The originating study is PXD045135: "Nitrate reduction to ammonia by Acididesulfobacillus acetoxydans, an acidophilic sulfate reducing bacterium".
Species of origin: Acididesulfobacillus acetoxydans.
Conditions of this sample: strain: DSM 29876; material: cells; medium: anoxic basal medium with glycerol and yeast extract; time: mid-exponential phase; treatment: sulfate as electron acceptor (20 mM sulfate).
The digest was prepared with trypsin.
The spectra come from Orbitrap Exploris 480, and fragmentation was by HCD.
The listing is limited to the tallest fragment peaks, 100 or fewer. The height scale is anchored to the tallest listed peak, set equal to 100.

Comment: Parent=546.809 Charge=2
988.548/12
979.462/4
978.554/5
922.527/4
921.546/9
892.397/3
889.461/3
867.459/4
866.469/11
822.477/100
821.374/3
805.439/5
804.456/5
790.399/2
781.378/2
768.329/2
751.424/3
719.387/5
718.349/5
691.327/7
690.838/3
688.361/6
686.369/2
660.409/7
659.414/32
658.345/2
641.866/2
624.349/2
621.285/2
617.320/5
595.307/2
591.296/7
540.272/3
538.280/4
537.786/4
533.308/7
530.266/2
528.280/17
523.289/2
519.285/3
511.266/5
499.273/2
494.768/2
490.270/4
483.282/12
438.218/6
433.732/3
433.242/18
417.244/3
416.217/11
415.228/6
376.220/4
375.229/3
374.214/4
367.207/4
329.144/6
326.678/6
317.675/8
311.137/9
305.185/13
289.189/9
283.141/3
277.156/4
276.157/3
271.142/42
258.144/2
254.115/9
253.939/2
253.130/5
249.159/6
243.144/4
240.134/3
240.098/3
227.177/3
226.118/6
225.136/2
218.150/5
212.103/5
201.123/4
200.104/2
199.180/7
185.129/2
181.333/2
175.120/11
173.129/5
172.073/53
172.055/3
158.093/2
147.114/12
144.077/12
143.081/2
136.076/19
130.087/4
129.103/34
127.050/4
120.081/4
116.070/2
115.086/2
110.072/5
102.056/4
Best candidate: NGVYLIQGTK (prob. 0.99)
Mods: none
Share of listed intensity explained: 54%
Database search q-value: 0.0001
Taxon: Acididesulfobacillus acetoxydans
Neutral mass: 1091.603 Da
Matched peaks:
| m/z | ion |
|---|---|
| 822.477 | y(7) |
| 172.073 | b(2) |
| 271.142 | b(3) |
| 129.103 | y(1)-H2O |
| 659.414 | y(6) |
| 136.076 | imm Y |
| 433.242 | y(4) |
| 305.185 | y(3) |
| 144.077 | a(2) |
| 147.114 | y(1) |
| 416.217 | y(4)-NH3 |
| 921.546 | y(8) |
| 254.115 | b(3)-NH3 |
| 199.180 | internal LI-CO |
| 249.159 | internal YL-CO |
| 415.228 | y(4)-H2O |
| 253.130 | b(3)-H2O |
| 130.087 | y(1)-NH3 |
| 277.156 | internal YL |
| 243.144 | a(3) |
| 227.177 | internal LI |
| 530.266 | b(5)-NH3 |